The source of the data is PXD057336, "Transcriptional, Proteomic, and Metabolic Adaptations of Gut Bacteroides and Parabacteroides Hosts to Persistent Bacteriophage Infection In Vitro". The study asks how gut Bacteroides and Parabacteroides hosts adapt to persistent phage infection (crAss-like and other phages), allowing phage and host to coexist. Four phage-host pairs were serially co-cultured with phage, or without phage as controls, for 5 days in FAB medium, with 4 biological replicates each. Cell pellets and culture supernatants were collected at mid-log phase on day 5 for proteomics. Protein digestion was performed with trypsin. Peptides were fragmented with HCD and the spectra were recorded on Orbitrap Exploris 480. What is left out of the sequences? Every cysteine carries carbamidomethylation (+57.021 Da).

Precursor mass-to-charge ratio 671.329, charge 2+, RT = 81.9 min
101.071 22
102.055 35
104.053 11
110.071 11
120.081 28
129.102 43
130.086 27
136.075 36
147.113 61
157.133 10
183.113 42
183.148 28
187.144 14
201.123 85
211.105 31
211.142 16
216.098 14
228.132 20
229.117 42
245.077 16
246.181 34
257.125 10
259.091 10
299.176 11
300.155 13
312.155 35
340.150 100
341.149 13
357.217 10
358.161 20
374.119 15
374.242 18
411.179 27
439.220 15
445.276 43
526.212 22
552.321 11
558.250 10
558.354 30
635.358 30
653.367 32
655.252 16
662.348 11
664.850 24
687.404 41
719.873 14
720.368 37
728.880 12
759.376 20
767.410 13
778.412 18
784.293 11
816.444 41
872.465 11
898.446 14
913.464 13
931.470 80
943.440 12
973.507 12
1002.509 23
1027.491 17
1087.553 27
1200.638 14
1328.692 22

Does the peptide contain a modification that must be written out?
Yes, as follows: cyclisation to pyroglutamate on the N-terminus.

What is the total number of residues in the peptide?
Its length is 12 residues.

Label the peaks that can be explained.
y1 at 147.113, y2 at 246.181, y3 at 374.242, y4 at 445.276, y5 at 558.354, y6 at 687.404, y7 at 816.444, y8 at 931.470, y9 at 1002.509, b3 at 340.150, b5 at 526.212, b6 at 655.252, b7 at 784.293, y1-H2O at 129.102, y1-NH3 at 130.086, y3-NH3 at 357.217, y8-H2O at 913.464, a3 at 312.155, int DLA at 300.155, int DEE at 374.119, immonium Q at 101.071, immonium E at 102.055

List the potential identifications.
#1 [-17.0265]-QDLADEELAQVK 99%

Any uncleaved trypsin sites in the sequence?
Zero.